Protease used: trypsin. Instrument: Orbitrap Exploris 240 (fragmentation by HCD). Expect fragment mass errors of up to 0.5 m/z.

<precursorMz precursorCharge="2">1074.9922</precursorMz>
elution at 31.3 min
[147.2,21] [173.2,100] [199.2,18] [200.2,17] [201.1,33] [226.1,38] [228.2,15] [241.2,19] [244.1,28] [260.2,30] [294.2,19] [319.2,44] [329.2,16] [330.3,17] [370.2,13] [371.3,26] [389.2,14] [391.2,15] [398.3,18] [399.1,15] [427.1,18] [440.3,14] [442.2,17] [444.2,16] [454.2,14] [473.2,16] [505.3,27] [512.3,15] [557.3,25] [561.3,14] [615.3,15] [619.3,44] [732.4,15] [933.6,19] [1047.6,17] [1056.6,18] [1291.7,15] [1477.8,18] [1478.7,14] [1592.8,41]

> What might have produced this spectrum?
1) SIENLDGEDENSNITEELK - 0.99

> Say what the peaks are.
147.2 -> y1; 173.2 -> a2; 201.1 -> b2; 260.2 -> y2; 330.3 -> b3; 371.3 -> y3-H2O; 389.2 -> y3; 427.1 -> b4-NH3; 444.2 -> b4; 557.3 -> b5; 619.3 -> y5; 732.4 -> y6; 933.6 -> y8; 1047.6 -> y9; 1291.7 -> y11; 1477.8 -> y13; 1478.7 -> y13 isotope; 1592.8 -> y14